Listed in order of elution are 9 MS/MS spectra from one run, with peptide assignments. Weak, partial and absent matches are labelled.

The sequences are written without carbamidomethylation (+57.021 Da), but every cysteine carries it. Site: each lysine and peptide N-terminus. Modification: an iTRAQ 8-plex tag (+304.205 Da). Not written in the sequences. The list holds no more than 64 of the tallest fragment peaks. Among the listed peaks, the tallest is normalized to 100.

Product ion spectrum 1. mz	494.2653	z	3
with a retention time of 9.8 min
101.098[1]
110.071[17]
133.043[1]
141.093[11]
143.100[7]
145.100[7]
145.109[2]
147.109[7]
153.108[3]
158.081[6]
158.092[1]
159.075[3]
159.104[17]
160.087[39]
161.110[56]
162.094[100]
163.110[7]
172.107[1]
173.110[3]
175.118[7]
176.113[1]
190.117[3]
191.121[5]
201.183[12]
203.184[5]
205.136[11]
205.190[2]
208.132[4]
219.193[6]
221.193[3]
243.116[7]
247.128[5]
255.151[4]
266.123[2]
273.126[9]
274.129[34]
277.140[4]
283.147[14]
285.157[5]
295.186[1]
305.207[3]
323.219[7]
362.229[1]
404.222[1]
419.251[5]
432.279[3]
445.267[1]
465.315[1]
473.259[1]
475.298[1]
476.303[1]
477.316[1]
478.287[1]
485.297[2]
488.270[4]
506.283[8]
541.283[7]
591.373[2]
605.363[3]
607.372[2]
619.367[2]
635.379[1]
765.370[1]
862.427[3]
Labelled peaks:
- 175.118: y1 +R
- 404.222: y3 +QT
- 541.283: y4 +H
- 765.370: y6 +SH
- 862.427: y7 +P
- 362.229: b1 +G
- 419.251: b2 +G
- 506.283: b3 +S
- 619.367: b4 +L
- 158.092: y1-NH3
- 478.287: a3
- 591.373: a4
- 488.270: prec-H2O³⁺
- 110.071: imm H
Interpretation: GGSLPSHHQTR (confidence 85%)
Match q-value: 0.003; Protein: Basement membrane-specific heparan sulfate proteoglycan core protein (HSPG2, P98160); Protein's organism: Homo sapiens; Order taken from the database: S6-H7, Q9-T10

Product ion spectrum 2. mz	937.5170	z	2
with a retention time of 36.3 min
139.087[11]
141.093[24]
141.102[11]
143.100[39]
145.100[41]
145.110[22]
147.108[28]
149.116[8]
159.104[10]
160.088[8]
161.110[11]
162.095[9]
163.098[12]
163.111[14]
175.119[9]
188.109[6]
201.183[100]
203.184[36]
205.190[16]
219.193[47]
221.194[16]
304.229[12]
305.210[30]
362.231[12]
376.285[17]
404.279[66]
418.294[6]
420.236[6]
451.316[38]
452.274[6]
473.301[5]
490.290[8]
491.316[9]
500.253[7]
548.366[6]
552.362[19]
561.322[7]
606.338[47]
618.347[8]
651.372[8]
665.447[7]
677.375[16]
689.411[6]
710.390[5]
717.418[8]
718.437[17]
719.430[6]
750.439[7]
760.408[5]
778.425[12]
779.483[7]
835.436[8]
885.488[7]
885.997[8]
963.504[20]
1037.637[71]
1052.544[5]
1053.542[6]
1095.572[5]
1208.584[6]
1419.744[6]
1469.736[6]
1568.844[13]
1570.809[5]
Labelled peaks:
- 451.316: y1 +K
- 552.362: y2 +T
- 665.447: y3 +L
- 779.483: y4 +N
- 1469.736: y11
- 404.279: b1 +V
- 491.316: b2 +S
- 606.338: b3 +D
- 677.375: b4 +A
- 778.425: b5 +T
- 835.436: b6 +G
- 963.504: b7 +Q
- 1208.584: b9 +MN
- 473.301: b2-H2O
- 760.408: b5-H2O
- 376.285: a1
- 305.210: whole tag
Interpretation: VSDATGQMNLTK via the M+1 peak (confidence 99%)
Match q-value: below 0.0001; Protein: Macrophage-capping protein (CAPG, P40121); Protein's organism: Homo sapiens; Order taken from the database: none

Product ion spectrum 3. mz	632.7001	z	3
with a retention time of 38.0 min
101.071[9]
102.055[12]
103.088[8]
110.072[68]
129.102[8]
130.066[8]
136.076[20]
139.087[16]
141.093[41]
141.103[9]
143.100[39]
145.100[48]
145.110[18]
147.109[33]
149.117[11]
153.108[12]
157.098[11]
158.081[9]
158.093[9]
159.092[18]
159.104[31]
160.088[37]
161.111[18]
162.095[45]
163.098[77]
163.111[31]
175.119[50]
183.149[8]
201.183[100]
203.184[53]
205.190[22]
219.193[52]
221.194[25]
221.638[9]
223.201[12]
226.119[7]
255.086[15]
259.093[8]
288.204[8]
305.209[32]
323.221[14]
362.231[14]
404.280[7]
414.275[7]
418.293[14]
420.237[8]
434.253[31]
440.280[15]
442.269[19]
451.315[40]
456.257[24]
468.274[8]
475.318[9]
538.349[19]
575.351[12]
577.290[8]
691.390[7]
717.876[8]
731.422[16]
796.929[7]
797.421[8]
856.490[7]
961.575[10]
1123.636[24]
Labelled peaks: no assignments
Interpretation: not identified

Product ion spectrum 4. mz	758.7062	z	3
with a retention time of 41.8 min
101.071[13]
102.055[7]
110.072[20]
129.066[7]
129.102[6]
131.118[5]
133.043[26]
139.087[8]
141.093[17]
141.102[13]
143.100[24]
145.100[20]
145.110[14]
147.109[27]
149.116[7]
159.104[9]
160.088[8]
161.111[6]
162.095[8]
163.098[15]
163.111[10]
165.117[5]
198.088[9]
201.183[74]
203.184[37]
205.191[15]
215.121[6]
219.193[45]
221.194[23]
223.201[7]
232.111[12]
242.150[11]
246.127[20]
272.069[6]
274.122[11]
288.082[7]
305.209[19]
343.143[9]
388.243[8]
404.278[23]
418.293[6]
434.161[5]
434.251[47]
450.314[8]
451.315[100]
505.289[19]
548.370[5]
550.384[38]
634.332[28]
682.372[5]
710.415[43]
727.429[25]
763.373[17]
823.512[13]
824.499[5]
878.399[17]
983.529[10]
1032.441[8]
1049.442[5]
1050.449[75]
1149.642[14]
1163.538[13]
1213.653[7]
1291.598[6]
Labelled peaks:
- 451.315: y1 +K
- 550.384: y2 +V
- 710.415: y3 +C
- 983.529: y5 +CL
- 434.251: b1 +E
- 505.289: b2 +A
- 634.332: b3 +E
- 763.373: b4 +E
- 878.399: b5 +D
- 1050.449: b7 +GD
- 1163.538: b8 +L
- 1291.598: b9 +Q
- 1032.441: b7-H2O
- 288.082: DGD internal
- 101.071: imm Q
- 102.055: imm E
- 133.043: imm C(cam)
- 305.209: whole tag
Interpretation: EAEEDGDLQCLCVK (confidence 99%)
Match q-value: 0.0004; Order taken from the database: G6-D7, C10-L11

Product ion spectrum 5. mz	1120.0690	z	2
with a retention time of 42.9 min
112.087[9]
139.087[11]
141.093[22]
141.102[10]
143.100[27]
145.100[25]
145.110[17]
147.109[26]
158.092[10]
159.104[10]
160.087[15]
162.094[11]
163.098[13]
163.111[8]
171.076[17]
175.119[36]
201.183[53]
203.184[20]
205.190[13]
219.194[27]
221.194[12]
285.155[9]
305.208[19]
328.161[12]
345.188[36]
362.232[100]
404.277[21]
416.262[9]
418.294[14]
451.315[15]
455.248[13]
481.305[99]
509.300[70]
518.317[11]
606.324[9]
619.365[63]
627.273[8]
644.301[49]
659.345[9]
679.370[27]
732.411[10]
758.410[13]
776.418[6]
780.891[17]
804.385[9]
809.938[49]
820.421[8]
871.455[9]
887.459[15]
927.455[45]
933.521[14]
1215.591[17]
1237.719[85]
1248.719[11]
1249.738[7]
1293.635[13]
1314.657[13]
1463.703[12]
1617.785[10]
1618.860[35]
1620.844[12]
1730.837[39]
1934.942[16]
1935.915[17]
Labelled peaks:
- 175.119: y1 +R
- 345.188: y3 +P[Oxidation]G
- 644.301: y6 +P[Oxidation]GE
- 927.455: y9 +P[Oxidation]GL
- 1293.635: y13
- 1463.703: y15 +P[Oxidation]G
- 780.891: y16²⁺ +P
- 1617.785: y17 +G
- 1730.837: y18 +P[Oxidation]
- 362.232: b1 +G
- 509.300: b2 +F
- 679.370: b4 +P[Oxidation]G
- 776.418: b5 +P
- 158.092: y1-NH3
- 328.161: y3-NH3
- 627.273: y6-NH3
- 758.410: b5-H2O
- 871.455: b6-H2O
- 481.305: a2
- 171.076: P[Oxidation]G internal
- 112.087: imm R-NH3
Interpretation: GFP[Oxidation]GPP[Oxidation]GPP[Oxidation]GVP[Oxidation]GLP[Oxidation]GEP[Oxidation]GR (confidence 70%)

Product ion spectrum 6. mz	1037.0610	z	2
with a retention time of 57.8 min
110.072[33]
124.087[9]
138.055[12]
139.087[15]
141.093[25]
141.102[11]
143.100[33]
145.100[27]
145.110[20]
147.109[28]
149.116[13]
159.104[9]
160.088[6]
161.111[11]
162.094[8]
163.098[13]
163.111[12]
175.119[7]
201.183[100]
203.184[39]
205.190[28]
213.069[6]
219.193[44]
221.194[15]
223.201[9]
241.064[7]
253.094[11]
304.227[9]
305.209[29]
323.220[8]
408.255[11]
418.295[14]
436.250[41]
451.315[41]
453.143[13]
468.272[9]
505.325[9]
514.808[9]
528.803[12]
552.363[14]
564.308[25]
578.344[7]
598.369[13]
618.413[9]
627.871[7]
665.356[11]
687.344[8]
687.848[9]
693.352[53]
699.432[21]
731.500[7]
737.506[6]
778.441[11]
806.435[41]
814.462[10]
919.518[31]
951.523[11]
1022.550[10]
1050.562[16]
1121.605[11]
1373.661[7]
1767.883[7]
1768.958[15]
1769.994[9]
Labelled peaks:
- 451.315: y1 +K
- 552.363: y2 +T
- 699.432: y3 +F
- 814.462: y4 +D
- 951.523: y5 +H
- 1022.550: y6 +A
- 436.250: b1 +M
- 564.308: b2 +Q
- 693.352: b3 +E
- 806.435: b4 +L
- 919.518: b5 +L
- 1050.562: b6 +M
- 1121.605: b7 +A
- 1373.661: b9 +HD
- 687.344: b9²⁺
- 408.255: a1
- 665.356: a3
- 778.441: a4
- 110.072: imm H
- 305.209: whole tag
- 687.848: b9²⁺ iso1
Interpretation: MQELLMAHDFTK via the M+1 peak (confidence 99%)
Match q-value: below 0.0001; Protein: EH domain-containing protein 2 (EHD2, Q9NZN4); Protein's organism: Homo sapiens; Order taken from the database: none

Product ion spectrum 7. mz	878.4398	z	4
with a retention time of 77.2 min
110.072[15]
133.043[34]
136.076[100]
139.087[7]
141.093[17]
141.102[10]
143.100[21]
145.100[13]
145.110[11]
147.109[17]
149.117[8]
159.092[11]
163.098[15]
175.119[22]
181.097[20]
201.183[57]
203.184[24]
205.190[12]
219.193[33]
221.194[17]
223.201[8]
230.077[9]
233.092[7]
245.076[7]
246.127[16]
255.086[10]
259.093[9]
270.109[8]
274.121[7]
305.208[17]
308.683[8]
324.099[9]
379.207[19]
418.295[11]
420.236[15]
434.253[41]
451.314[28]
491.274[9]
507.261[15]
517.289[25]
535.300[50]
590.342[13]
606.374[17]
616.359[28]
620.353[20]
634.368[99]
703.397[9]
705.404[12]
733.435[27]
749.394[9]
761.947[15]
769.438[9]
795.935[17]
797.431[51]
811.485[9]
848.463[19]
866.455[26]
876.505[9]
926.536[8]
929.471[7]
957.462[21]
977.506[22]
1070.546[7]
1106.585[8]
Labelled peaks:
- 175.119: y1 +R
- 379.207: y3 +GF
- 507.261: y4 +Q
- 620.353: y5 +I
- 733.435: y6 +I
- 848.463: y7 +D
- 977.506: y8 +E
- 705.404: y9²⁺ +K
- 761.947: y10²⁺ +L
- 811.485: y11²⁺ +V
- 926.536: y13²⁺ +TE
- 434.253: b1 +E
- 535.300: b2 +T
- 634.368: b3 +V
- 797.431: b4 +Y
- 957.462: b5 +C
- 1070.546: b6 +L
- 517.289: b2-H2O
- 616.359: b3-H2O
- 606.374: a3
- 769.438: a4
- 929.471: a5
- 230.077: ND internal
- 245.076: DE internal
- 246.127: CL-CO internal
- 274.121: CL internal
- 324.099: YC internal
- 133.043: imm C(cam)
- 136.076: imm Y
Interpretation: ETVYCLNDDDETEVLKEDIIQGFR via the M+1 peak (confidence 60%); alternatively ETVYCLN[Deamidated]DDDETEVLKEDIIQGFR (confidence 35%)
The extra dalton could be deamidation or an isotope peak.
Protein: X-ray repair cross-complementing protein 5 (XRCC5, P13010); Protein's organism: Homo sapiens

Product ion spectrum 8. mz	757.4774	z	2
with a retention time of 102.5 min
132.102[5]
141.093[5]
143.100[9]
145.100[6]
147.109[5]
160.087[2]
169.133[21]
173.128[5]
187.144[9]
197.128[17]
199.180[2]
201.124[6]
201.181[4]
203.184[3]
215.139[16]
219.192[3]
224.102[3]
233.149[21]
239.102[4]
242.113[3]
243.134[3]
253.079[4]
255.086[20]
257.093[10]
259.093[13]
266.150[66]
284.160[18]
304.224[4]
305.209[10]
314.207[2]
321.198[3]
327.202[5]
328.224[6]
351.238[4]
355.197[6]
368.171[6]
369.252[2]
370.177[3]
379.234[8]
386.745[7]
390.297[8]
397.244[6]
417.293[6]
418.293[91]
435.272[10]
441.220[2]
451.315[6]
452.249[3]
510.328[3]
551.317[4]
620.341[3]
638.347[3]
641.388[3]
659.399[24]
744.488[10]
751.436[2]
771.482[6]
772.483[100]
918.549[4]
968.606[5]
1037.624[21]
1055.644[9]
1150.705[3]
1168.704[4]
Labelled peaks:
- 132.102: y1 +L
- 233.149: y2 +T
- 418.293: b1 +L
- 659.399: b4 +PSG
- 772.483: b5 +L
- 968.606: b7 +PV
- 1055.644: b8 +S
- 1168.704: b9 +L
- 215.139: y2-H2O
- 328.224: y3-H2O
- 641.388: b4-H2O
- 1037.624: b8-H2O
- 1150.705: b9-H2O
- 390.297: a1
- 744.488: a5
- 169.133: PV-CO internal
- 173.128: SL-CO internal
- 197.128: PV internal
- 201.124: SL internal
- 224.102: PSG-H2O internal
- 242.113: PSG internal
- 266.150: PVS-H2O internal
- 284.160: PVS internal
- 314.207: SLL internal
- 355.197: PSGL internal
- 397.244: LPVS internal
- 452.249: PSGLP internal
- 510.328: PVSLL internal
- 551.317: PSGLPV internal
- 305.209: whole tag
Interpretation: LPSGLPVSLLTL (confidence 99%)
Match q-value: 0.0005; Protein: Lumican (LUM, P51884); Protein's organism: Homo sapiens; Order taken from the database: P2-G4, P6-V7

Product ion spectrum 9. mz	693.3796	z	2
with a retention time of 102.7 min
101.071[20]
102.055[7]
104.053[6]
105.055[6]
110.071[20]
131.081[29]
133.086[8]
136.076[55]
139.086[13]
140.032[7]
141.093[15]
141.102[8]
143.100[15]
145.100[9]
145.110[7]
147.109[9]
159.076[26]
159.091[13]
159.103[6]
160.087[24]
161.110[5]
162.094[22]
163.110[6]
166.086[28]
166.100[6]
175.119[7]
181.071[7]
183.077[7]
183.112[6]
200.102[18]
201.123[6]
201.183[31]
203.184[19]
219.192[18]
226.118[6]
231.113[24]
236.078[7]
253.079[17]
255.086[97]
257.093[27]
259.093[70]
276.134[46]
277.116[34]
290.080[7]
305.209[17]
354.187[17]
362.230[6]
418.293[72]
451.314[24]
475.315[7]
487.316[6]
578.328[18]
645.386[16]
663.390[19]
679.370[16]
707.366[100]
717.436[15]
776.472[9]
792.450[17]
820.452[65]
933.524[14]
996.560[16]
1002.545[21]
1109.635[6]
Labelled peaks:
- 166.086: y1 +F
- 418.293: b1 +L
- 578.328: b2 +C
- 707.366: b3 +E
- 820.452: b4 +L
- 933.524: b5 +L
- 276.134: y2-H2O
- 277.116: y2-NH3
- 1002.545: b6-H2O
- 679.370: a3
- 101.071: imm Q
- 102.055: imm E
- 305.209: whole tag
Interpretation: LCELLSAQF via the M+1 peak (confidence 99%)
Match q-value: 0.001; Protein: AP-2 complex subunit alpha-2 (AP2A2, O94973); Protein's organism: Homo sapiens; Order taken from the database: S6-Q8

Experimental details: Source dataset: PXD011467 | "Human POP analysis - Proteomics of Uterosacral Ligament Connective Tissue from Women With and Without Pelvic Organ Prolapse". The biological source of the sample is Homo sapiens. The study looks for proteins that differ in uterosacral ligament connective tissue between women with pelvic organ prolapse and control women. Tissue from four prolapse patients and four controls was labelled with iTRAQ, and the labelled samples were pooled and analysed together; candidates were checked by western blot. Sample conditions: material: uterosacral ligament connective tissue. Enzymatic digestion was performed using trypsin. For these measurements the instrument was Q Exactive.